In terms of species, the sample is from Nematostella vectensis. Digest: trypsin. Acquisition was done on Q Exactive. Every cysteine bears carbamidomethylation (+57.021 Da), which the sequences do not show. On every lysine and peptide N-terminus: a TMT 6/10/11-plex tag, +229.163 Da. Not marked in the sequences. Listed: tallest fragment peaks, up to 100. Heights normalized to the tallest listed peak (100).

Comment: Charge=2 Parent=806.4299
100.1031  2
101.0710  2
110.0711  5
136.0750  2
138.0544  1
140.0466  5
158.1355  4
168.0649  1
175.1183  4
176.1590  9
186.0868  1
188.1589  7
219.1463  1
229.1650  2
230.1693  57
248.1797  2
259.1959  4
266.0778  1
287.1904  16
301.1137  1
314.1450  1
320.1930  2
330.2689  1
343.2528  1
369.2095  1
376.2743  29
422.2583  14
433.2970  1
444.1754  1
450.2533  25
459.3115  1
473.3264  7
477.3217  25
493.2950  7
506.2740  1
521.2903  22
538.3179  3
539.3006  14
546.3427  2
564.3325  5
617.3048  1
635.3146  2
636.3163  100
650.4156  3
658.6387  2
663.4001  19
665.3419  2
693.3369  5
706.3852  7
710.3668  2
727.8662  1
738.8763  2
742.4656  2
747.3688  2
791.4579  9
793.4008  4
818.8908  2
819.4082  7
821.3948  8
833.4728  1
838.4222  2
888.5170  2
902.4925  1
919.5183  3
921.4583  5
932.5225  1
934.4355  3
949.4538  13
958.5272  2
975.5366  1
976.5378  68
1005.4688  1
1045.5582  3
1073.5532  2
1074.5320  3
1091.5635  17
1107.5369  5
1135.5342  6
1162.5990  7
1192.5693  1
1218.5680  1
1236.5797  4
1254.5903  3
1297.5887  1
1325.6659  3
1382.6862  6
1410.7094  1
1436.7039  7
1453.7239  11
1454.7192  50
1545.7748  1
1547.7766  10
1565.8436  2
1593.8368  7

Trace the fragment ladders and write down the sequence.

The precursor's neutral mass is 1610.845 Da, given m/z 806.4299 and charge 2+.

y fragments, read from the C-terminus, starting with one water and one proton (19.018):
y1 376.2743: +357.2565 = K(+229.16)
y2 477.3217: +101.0474 = T
y3 663.4001: +186.0784 = W
y4 791.4579: +128.0578 = Q
y5 919.5183: +128.0604 = Q
y6 976.5378: +57.0195 = G
y7 1091.5635: +115.0257 = possibly D
y8 1162.5990: +71.0355 = A
y9 1325.6659: +163.0669 = Y
Taking the last y ion from MH+ leaves 286.19 = G with the terminal +229.16

Start at 1.007 (a proton) and follow the b series from the N-terminus:
b1 287.1904: +286.1831 = G with the terminal +229.16
b2 450.2533: +163.0629 = Y
b3 521.2903: +71.0370 = A
b4 636.3163: +115.0260 = possibly D
b5 693.3369: +57.0206 = G
b6 821.3948: +128.0579 = Q
b7 949.4538: +128.0590 = Q
b8 1135.5342: +186.0804 = W
b9 1236.5797: +101.0455 = T
Taking water and the last b ion from MH+ leaves 357.26 = K(+229.16)

Partial sequence: GYA[115.0260 Da]GQQWTK.

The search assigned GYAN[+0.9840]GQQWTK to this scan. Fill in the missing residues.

115.0260: N[+0.9840], 115.027 by calculation
The whole peptide comes to 1610.846 Da, against 1610.845 measured.

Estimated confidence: 99%
Assignments:
* 376.2743 = y1
* 477.3217 = y2
* 663.4001 = y3
* 791.4579 = y4
* 919.5183 = y5
* 976.5378 = y6
* 1091.5635 = y7
* 1162.5990 = y8
* 1325.6659 = y9
* 287.1904 = b1
* 450.2533 = b2
* 521.2903 = b3
* 636.3163 = b4
* 693.3369 = b5
* 821.3948 = b6
* 949.4538 = b7
* 1135.5342 = b8
* 1236.5797 = b9
* 459.3115 = y2-H2O
* 902.4925 = y5-NH3
* 958.5272 = y6-H2O
* 1073.5532 = y7-H2O
* 1074.5320 = y7-NH3
* 1218.5680 = b9-H2O
* 259.1959 = a1
* 422.2583 = a2
* 493.2950 = a3
* 665.3419 = a5
* 793.4008 = a6
* 921.4583 = a7
* 1107.5369 = a8
* 186.0868 = internal GQ
* 301.1137 = internal N[+0.9840]GQ
* 314.1450 = internal GQQ
* 101.0710 = immonium Q
* 136.0750 = immonium Y
* 230.1693 = whole tag